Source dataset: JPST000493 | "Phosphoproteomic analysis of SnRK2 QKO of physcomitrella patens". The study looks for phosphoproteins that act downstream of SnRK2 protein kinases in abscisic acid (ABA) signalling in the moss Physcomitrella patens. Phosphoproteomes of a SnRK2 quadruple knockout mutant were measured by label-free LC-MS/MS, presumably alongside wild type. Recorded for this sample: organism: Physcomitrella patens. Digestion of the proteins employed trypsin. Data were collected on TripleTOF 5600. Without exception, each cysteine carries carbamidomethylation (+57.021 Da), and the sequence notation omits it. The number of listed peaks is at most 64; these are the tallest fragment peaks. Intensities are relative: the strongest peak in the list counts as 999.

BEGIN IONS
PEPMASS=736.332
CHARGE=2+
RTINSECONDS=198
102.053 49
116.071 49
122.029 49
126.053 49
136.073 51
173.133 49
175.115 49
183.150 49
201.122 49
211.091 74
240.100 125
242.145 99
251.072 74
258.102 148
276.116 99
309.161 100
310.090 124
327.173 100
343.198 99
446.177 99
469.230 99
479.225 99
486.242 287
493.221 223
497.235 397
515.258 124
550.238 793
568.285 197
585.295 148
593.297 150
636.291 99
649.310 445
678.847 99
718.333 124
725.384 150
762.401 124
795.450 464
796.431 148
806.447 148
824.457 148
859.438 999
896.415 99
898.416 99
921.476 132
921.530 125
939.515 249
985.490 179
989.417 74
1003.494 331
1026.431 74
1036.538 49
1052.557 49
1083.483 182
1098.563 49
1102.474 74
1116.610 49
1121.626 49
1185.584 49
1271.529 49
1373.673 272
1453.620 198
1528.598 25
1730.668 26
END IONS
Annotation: y4 (493.22), y5 +G (550.24), y6 +V (649.31), y7 +I (762.40), y8 +P (859.44), y9 +S(+79.97) (1026.43), y10 +G (1083.48), b3 +STS (276.12), y5-CH4SO (486.24), y8-CH4SO (795.45), y10-H3PO4 (985.49), y11-H3PO4 (1098.56), y12-H3PO4 (1185.58), y12-H3PO4++ (593.30), b8-H3PO4 (725.38), b9-H3PO4 (824.46)
Proposed peptide: STSLGS(+79.97)PIVGGM(+15.99)NR
Confidence in the match: 0.95
Other candidates: n/a
Molecular formula: C56H99N18O24PS
Intensity explained: 46%
Observed mass: 1470.649 Da
Order taken from the database: S1-S3, G11-R14